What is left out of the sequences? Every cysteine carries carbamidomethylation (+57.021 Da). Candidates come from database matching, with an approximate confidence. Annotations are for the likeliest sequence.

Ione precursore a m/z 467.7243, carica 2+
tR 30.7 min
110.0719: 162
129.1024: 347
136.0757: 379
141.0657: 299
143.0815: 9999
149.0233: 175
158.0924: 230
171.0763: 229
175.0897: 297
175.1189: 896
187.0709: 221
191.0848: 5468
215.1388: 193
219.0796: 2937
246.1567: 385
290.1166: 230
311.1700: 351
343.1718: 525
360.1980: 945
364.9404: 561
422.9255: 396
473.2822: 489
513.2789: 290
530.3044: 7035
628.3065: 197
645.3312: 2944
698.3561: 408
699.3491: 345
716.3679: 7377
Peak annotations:
175.1189 y1 +R
246.1567 y2 +A
360.1980 y3 +N
473.2822 y4 +L
530.3044 y5 +G
645.3312 y6 +N(deam)
716.3679 y7 +A
219.0796 b2 +SM
290.1166 b3 +A
158.0924 y1-NH3
343.1718 y3-NH3
513.2789 y5-NH3
628.3065 y6-NH3
191.0848 a2
187.0709 int(AN(deam))
Plausible peptides:
1. SMAN(deam)GLNAR	99%
Modifications: deamidation on N4
Chemical formula: C36H63N13O14S
Calculated mass: 933.4338 Da
Cleavages seen: 7 of 8
Species: Homo sapiens
Neutral mass: 933.434 Da
Residues the ladder does not order: S1-M2

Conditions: The analysed material came from Homo sapiens. Fragmentation technique: HCD.